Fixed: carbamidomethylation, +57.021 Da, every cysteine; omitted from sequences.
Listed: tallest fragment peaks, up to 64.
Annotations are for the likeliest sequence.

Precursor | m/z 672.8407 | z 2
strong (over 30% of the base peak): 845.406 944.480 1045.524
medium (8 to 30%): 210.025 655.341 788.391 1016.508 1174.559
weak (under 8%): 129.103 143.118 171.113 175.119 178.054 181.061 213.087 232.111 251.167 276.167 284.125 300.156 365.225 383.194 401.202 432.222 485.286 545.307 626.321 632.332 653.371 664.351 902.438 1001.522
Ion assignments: 175.119 = y1 +R | 432.222 = y3 +QE | 545.307 = y4 +L | 788.391 = y6 +DQ | 845.406 = y7 +G | 944.480 = y8 +V | 1045.524 = y9 +T | 1174.559 = y10 +E | 171.113 = b2 +VA | 300.156 = b3 +E | 401.202 = b4 +T | 655.341 = y5-H2O | 383.194 = b4-H2O | 143.118 = a2
Top hit: VAETVGDQLQER (prob. 0.99)
Modifications: none
Cleavages seen: 8 of 11
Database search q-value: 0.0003
Protein's organism: Chlamydomonas reinhardtii

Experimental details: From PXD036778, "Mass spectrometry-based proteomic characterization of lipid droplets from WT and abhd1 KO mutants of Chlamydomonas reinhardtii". This one is from Chlamydomonas reinhardtii. The sample: material: isolated lipid droplets; treatment: nitrogen starvation; genotype: wild type. The protease used was trypsin. Source instrument: Q Exactive HF.